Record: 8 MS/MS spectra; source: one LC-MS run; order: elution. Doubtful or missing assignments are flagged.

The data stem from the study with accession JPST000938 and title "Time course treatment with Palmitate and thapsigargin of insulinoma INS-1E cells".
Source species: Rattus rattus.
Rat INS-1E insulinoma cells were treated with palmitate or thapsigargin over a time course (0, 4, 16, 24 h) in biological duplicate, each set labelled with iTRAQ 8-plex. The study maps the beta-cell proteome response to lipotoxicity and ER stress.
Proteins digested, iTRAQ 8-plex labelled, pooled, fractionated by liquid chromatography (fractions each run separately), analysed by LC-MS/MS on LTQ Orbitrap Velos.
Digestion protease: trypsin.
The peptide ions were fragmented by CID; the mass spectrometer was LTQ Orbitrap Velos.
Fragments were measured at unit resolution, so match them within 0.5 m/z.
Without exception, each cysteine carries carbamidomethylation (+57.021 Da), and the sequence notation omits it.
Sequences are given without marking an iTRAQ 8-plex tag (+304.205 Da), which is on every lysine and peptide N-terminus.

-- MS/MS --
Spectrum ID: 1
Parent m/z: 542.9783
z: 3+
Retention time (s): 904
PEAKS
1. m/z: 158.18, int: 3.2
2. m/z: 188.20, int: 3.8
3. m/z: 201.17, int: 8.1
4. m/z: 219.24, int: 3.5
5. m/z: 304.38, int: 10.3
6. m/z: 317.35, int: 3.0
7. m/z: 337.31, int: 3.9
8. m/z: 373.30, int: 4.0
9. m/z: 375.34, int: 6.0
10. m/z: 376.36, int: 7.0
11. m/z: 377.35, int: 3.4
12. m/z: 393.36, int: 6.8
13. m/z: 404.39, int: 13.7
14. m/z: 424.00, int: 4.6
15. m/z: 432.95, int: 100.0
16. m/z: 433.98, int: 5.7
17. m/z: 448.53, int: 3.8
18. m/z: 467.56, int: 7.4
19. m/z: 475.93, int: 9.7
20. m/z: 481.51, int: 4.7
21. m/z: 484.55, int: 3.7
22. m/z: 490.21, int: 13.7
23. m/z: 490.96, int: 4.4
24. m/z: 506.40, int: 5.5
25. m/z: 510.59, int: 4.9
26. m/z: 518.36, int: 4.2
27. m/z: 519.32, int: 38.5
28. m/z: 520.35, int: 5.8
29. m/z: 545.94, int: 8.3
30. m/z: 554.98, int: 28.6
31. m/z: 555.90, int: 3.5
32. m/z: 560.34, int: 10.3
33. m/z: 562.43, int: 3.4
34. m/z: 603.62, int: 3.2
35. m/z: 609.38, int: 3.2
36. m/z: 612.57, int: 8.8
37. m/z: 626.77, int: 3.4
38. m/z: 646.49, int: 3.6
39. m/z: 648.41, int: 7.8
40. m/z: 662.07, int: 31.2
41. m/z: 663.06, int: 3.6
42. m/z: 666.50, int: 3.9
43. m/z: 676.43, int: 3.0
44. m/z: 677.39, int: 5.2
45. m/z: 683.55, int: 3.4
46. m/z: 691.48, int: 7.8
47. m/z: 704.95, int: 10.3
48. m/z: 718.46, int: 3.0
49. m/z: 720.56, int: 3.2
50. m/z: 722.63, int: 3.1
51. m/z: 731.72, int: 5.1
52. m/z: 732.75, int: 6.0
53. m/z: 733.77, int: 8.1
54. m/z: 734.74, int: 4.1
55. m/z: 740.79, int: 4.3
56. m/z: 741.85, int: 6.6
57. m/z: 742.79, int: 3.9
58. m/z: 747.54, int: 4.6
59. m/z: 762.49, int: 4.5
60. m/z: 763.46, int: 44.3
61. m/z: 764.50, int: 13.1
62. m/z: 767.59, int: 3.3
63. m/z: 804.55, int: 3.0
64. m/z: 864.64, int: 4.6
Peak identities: [(375.34, "y3 +ISR"), (864.64, "y5 +GK"), (432.95, "y5^2+"), (490.21, "y6^2+ +N[+0.9840]"), (554.98, "y7^2+ +E"), (612.57, "y8^2+ +D"), (404.39, "b1 +V"), (519.32, "b2 +D"), (648.41, "b3 +E"), (763.46, "b4 +N[+0.9840]"), (683.55, "b7^2+ +GKI"), (158.18, "y1-NH3"), (545.94, "y7-H2O^2+"), (376.36, "a1"), (520.35, "b2 isotope"), (764.50, "b4 isotope")]
Best candidate: VDEN[+0.9840]GKISR (very strong, 98%)
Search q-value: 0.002 | Order not fixed by the main ion series: G5-K6, S8-R9

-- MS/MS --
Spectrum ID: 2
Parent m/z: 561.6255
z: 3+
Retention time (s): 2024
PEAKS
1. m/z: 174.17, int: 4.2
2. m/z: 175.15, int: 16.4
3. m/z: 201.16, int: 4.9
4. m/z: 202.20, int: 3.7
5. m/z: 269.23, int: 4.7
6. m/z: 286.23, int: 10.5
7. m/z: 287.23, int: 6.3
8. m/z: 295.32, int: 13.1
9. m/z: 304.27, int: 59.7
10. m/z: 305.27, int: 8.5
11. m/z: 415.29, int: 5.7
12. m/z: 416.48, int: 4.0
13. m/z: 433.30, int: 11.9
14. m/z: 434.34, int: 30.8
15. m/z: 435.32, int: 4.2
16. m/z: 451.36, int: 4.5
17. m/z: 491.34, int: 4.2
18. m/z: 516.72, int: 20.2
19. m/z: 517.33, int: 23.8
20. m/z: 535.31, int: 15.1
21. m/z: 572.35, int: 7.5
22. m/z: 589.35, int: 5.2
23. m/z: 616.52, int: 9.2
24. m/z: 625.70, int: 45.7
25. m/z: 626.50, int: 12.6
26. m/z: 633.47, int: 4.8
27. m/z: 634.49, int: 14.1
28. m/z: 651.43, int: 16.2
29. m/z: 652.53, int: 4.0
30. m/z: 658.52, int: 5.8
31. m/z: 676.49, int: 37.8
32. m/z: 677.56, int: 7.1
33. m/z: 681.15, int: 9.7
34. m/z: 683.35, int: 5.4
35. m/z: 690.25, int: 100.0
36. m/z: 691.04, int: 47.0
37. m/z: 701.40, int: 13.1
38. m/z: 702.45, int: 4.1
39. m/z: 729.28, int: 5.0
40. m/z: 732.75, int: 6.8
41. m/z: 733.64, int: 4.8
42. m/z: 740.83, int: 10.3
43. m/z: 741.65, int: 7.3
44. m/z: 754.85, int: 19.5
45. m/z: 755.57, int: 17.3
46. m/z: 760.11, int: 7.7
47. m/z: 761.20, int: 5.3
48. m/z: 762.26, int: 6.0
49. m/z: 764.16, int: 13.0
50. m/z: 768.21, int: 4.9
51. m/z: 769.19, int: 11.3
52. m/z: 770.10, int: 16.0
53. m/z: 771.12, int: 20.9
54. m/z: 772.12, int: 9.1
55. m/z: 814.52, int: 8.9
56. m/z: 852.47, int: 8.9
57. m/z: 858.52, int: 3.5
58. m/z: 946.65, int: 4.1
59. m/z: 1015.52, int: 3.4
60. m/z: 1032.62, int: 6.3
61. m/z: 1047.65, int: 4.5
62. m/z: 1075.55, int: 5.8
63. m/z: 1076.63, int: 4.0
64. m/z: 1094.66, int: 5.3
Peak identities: [(175.15, "y1 +R"), (304.27, "y2 +E"), (433.30, "y3 +E"), (589.35, "y4 +R"), (295.32, "y4^2+"), (434.34, "b1 +E"), (535.31, "b2 +T"), (634.49, "b3 +V"), (852.47, "b4 +W[+31.9898]"), (1094.66, "b6 +LE"), (690.25, "b8^2+ +RE"), (754.85, "b9^2+ +E"), (286.23, "y2-H2O"), (415.29, "y3-H2O"), (572.35, "y4-NH3"), (701.40, "y5-NH3"), (814.52, "y6-NH3"), (517.33, "b2-H2O"), (616.52, "y9-H2O^2+ or b3-H2O"), (625.70, "y9^2+ or b7^2+"), (435.32, "b1 isotope"), (702.45, "y5-NH3 isotope")]
Best candidate: ETVW[+31.9898]LEREER (strong, 90%)
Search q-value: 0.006 | Order not fixed by the main ion series: L5-E6

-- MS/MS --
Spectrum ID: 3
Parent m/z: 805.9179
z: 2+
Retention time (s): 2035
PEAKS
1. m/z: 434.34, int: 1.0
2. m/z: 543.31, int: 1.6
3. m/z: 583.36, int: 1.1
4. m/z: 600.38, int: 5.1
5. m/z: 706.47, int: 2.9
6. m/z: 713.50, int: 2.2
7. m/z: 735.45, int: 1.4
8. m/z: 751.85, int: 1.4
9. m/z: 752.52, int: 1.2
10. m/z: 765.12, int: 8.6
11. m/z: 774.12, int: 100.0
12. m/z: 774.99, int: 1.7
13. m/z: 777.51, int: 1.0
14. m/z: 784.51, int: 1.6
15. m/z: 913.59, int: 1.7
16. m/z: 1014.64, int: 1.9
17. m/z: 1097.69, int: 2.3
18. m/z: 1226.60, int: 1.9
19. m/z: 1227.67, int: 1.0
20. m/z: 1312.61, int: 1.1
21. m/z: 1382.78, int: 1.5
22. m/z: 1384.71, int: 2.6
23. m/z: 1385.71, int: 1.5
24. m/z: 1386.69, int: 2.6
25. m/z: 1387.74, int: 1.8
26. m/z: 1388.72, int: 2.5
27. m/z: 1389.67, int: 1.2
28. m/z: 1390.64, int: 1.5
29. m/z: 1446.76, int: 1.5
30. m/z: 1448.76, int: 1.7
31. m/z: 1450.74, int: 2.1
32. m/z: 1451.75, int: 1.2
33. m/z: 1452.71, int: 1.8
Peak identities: [(600.38, "y6"), (713.50, "y7 +L")]
Best candidate: EM[+31.9898]TEALGPGTIR (weak, 40%)

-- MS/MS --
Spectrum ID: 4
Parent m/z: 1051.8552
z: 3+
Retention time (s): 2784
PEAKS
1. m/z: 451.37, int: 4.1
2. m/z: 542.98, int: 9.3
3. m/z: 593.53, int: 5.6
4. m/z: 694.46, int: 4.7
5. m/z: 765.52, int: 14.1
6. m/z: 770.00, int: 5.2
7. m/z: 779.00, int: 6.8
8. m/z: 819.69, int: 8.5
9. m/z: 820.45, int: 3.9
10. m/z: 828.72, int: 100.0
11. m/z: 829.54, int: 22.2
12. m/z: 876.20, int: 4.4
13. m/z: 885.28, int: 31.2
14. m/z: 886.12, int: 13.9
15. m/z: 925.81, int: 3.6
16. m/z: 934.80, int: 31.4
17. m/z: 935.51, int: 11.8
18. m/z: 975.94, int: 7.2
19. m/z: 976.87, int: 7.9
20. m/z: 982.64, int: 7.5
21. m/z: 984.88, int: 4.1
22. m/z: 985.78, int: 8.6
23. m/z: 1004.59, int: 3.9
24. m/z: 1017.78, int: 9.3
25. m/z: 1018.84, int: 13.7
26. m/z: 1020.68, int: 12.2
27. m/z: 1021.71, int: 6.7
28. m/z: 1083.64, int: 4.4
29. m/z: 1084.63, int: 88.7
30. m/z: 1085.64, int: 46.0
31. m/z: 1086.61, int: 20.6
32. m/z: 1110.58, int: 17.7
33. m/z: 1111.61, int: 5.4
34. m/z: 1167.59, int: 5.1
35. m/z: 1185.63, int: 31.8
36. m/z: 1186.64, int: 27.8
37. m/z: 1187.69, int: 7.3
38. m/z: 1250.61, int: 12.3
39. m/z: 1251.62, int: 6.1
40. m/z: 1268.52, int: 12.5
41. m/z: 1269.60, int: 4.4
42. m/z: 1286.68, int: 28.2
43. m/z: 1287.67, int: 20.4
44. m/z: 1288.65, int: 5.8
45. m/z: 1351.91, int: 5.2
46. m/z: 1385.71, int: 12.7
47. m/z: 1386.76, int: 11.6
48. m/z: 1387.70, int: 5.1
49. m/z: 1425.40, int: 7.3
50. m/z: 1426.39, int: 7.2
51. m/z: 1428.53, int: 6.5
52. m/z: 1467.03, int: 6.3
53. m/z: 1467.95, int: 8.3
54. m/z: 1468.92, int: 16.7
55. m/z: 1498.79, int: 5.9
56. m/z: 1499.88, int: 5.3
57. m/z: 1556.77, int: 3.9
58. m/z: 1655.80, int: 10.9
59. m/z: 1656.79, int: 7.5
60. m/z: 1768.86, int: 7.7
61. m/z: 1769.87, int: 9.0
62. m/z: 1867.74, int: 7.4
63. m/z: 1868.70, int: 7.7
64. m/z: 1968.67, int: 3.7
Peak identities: [(451.37, "y1 +K"), (1084.63, "y6"), (542.98, "y6^2+"), (1185.63, "y7 +T"), (593.53, "y7^2+"), (1286.68, "y8 +T"), (1385.71, "y9 +V"), (1498.79, "y10 +I"), (694.46, "b3 +EM[+15.9949]L"), (765.52, "b4 +A"), (982.64, "b6 +GC"), (1110.58, "b8 +GA"), (1268.52, "b10 +GT"), (1428.53, "b11 +C"), (1556.77, "b12 +Q"), (779.00, "b12^2+"), (1655.80, "b13 +V"), (828.72, "b13^2+"), (1768.86, "b14 +I"), (885.28, "b14^2+"), (934.80, "b15^2+ +V"), (1250.61, "b10-H2O"), (770.00, "b12-H2O^2+"), (819.69, "b13-H2O^2+"), (975.94, "b16-H2O^2+"), (1085.64, "y6 isotope"), (1111.61, "b8 isotope"), (1186.64, "y7 isotope"), (1251.62, "b10-H2O isotope"), (1269.60, "b10 isotope"), (1287.67, "y8 isotope"), (1386.76, "y9 isotope"), (1499.88, "y10 isotope"), (1656.79, "b13 isotope"), (1769.87, "b14 isotope")]
Best candidate: EM[+15.9949]LAGCGAGTCQVIVTTPMEM[+31.9898]LK (weak, 45%); else EM[+15.9949]LAGCGAGTCQVIVTTPM[+31.9898]EMLK (weak, 40%)
The peaks do not settle the modification site.

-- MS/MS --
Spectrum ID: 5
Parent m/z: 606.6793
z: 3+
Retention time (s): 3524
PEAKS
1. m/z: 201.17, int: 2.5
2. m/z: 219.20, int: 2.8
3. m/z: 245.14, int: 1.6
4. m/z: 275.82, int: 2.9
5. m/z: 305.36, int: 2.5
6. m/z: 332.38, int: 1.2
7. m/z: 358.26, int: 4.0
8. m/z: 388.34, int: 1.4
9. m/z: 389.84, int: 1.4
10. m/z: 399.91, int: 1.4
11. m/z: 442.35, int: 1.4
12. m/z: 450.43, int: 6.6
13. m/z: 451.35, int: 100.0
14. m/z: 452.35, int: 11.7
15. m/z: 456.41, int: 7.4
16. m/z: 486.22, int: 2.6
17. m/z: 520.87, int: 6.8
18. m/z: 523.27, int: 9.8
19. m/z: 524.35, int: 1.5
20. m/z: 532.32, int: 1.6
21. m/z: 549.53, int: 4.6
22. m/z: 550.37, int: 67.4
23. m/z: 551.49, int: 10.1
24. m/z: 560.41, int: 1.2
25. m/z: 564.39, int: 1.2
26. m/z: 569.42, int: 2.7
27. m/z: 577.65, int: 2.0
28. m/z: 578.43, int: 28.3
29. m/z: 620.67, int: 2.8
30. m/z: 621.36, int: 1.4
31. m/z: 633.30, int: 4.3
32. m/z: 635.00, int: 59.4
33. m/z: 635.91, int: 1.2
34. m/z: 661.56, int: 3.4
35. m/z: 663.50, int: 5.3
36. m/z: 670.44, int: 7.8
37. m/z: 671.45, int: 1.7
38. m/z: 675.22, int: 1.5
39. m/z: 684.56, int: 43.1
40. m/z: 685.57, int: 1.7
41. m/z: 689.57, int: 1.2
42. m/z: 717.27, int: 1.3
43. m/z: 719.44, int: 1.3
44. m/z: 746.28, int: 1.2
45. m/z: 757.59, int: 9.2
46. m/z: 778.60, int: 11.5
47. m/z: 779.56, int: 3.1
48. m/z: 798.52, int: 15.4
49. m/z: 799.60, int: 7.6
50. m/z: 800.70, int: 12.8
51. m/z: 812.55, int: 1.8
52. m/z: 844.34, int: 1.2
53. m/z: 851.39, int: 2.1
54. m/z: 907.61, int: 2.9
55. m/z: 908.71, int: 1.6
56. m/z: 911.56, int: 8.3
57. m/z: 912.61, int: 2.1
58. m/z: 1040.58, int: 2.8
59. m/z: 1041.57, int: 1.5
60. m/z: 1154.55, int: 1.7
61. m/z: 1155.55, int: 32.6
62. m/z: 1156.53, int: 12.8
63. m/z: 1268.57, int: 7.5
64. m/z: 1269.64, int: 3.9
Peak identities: [(451.35, "y1 +K"), (550.37, "y2 +V"), (275.82, "y2^2+"), (663.50, "y3 +L"), (778.60, "y4 +D"), (907.61, "y5 +E"), (523.27, "b1 +W[+31.9898]"), (670.44, "b2 +F"), (798.52, "b3 +Q"), (911.56, "b4 +L"), (456.41, "b4^2+"), (1040.58, "b5 +E"), (520.87, "b5^2+"), (1155.55, "b6 +D"), (578.43, "b6^2+"), (1268.57, "b7 +L"), (635.00, "b7^2+"), (684.56, "b8^2+ +V"), (569.42, "b6-H2O^2+"), (452.35, "y1 isotope"), (524.35, "b1 isotope"), (551.49, "y2 isotope"), (671.45, "b2 isotope"), (779.56, "y4 isotope"), (799.60, "b3 isotope"), (908.71, "y5 isotope"), (912.61, "b4 isotope"), (1041.57, "b5 isotope"), (1156.53, "b6 isotope"), (1269.64, "b7 isotope")]
Best candidate: W[+31.9898]FQLEDLVK (strong, 90%)
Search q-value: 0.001 | Order not fixed by the main ion series: none

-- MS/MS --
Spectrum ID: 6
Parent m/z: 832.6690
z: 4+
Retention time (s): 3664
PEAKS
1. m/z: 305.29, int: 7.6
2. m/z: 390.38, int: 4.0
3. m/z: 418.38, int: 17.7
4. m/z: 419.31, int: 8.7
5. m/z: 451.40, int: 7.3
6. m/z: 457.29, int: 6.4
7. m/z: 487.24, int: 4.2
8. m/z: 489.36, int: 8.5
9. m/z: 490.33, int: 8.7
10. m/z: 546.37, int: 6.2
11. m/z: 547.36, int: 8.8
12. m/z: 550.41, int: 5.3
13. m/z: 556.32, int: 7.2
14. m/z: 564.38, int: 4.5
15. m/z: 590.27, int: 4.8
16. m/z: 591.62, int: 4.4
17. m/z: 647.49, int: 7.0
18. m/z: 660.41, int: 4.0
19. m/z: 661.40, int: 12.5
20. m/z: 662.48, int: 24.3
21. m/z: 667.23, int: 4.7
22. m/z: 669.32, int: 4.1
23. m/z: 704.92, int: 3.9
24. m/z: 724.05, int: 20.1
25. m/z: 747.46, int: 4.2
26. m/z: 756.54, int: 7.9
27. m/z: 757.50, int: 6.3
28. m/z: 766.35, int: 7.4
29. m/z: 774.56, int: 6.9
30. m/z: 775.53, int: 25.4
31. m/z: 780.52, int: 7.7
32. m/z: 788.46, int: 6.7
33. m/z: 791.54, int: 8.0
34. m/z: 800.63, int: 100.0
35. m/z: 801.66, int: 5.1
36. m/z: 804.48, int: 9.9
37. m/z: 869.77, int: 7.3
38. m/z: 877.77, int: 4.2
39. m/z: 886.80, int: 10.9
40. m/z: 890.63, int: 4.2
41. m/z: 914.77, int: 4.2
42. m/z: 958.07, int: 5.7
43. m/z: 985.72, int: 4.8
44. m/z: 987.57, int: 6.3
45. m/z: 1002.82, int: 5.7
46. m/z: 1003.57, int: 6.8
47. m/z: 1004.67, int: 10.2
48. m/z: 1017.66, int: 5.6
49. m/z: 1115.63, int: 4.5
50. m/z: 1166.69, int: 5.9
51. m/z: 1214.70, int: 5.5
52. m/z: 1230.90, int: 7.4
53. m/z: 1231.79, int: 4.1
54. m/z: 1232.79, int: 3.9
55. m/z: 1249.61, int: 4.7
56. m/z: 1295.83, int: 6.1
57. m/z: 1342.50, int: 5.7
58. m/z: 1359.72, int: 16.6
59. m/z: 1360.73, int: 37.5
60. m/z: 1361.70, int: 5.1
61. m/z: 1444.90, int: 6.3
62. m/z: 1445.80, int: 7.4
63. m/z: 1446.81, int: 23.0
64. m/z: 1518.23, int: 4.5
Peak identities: [(457.29, "y4"), (556.32, "y5 +V"), (756.54, "y7 +SI"), (869.77, "y8 +L"), (1446.81, "b9"), (724.05, "b9^2+"), (780.52, "b10^2+ +L"), (886.80, "b12^2+ +VI"), (1115.63, "b17^2+"), (1166.69, "b7-H2O")]
Best candidate: HIQEW[+31.9898]GPFDLVIGGSPCNDLSIVNPAR (very weak, 35%)

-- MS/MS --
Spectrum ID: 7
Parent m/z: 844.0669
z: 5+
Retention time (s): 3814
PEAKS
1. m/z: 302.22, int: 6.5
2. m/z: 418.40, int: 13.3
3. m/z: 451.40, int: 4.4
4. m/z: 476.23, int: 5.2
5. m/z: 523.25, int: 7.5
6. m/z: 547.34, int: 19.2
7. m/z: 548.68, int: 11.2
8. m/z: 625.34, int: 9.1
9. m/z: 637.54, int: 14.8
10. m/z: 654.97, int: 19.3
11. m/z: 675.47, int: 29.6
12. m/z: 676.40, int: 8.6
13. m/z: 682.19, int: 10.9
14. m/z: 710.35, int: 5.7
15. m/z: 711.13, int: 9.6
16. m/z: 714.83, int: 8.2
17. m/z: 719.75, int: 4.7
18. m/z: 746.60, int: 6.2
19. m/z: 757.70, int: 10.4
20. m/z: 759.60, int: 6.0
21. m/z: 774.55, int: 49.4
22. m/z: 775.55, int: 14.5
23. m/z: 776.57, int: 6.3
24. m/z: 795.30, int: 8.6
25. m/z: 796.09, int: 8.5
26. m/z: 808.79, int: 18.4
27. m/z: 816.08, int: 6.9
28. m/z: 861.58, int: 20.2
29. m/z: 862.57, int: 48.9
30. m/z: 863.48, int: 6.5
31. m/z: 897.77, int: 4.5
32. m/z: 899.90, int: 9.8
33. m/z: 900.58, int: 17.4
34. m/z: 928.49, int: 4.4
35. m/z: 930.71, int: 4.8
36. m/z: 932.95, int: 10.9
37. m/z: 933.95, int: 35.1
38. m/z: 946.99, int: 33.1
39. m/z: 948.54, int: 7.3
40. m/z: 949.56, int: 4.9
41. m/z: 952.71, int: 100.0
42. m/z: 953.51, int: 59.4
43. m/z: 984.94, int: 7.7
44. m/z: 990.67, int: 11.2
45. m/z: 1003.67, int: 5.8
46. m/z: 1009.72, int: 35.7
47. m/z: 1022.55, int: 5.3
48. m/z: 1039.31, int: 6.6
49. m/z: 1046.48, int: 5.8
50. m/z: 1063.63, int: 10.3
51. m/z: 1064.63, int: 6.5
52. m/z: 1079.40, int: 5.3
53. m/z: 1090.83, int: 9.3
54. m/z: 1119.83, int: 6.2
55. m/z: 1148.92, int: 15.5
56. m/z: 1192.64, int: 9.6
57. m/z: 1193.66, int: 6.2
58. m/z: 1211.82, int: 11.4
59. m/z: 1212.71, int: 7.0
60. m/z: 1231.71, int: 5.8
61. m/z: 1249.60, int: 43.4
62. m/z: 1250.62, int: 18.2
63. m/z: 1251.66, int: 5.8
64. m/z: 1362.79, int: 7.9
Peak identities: [(451.40, "y1 +K"), (990.67, "y11^2+"), (1039.31, "y12^2+ +P"), (1211.82, "y15^2+ +PTF"), (862.57, "y16^3+ +Y"), (900.58, "y17^3+ +L"), (932.95, "y18^3+ +P"), (1090.83, "y22^3+"), (523.25, "b7^2+"), (637.54, "b9^2+ +LD"), (711.13, "b10^2+ +F"), (816.08, "b12^2+ +PL"), (897.77, "b13^2+ +Y"), (547.34, "y2-NH3"), (774.55, "y4-H2O"), (928.49, "b6-H2O"), (775.55, "y4-H2O isotope")]
Best candidate: RAEDGIVLDFPLYPTFPQDFHEVKDLIK at M+1 (weak, 40%); else RAEDGIVLDFPLYPTFPQ[+0.9840]DFHEVKDLIK (very weak, 10%)
The 1 Da shift has two readings: isotope or deamidation.

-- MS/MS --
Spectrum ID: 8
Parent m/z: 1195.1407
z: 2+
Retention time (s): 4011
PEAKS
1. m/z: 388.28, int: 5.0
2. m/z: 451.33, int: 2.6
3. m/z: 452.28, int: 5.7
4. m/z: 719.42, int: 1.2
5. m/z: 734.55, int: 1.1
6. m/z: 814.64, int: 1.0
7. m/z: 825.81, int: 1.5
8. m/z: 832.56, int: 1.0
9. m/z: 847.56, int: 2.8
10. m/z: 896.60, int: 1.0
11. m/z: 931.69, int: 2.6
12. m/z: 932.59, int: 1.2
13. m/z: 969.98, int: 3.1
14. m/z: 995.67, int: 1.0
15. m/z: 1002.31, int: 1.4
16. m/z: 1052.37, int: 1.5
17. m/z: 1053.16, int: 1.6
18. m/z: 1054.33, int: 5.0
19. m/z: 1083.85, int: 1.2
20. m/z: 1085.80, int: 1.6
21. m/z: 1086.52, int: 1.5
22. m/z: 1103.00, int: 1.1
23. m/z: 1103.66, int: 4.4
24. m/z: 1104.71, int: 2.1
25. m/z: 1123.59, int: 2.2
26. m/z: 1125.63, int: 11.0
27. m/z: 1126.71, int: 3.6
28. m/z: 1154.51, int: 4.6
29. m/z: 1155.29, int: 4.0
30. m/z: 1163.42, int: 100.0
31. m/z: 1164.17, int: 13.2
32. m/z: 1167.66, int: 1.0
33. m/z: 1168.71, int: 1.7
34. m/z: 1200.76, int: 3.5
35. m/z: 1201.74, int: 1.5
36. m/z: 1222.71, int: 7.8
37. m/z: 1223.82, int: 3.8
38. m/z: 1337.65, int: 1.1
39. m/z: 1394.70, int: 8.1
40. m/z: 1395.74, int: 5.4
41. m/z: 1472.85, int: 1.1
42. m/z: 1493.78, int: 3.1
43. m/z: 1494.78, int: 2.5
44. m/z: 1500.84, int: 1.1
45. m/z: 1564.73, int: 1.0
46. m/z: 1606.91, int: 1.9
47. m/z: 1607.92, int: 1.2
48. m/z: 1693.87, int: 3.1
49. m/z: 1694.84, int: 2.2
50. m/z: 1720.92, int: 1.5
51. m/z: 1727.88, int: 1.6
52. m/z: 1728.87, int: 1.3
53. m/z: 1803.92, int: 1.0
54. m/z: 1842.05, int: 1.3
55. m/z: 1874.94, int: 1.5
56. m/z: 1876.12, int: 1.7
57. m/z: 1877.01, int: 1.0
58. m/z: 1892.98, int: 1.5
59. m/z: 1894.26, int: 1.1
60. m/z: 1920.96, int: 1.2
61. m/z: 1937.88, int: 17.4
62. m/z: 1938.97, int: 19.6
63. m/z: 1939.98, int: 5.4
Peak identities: -
Best candidate: not identified